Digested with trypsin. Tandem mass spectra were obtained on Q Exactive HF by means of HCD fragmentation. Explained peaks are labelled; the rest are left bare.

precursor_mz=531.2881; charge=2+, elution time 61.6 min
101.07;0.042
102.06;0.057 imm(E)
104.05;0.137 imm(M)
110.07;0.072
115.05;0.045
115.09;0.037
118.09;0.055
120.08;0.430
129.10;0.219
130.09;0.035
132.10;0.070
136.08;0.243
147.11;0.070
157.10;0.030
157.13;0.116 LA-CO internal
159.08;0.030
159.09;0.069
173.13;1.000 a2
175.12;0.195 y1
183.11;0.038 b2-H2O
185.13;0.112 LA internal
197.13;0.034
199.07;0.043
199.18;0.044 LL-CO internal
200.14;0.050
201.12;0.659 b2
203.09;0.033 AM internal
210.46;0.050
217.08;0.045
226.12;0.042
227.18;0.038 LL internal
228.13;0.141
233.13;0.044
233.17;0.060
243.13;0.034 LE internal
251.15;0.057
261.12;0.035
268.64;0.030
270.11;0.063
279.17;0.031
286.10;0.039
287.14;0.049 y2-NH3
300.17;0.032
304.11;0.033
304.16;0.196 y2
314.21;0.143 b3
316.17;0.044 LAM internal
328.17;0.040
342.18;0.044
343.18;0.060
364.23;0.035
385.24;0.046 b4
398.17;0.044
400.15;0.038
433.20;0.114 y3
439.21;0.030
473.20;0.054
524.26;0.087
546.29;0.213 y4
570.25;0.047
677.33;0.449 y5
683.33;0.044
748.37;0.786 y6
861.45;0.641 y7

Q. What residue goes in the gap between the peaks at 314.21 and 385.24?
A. The separation is 71.03, consistent with alanine (A) at residue mass 71.04.

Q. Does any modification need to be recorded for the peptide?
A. The answer is no.

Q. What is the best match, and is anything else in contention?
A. SLLAMLEER
P(correct): 0.99

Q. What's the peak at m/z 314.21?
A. At m/z 314.21: b3, corresponding to the first 3 residues (SLL), charge 1+.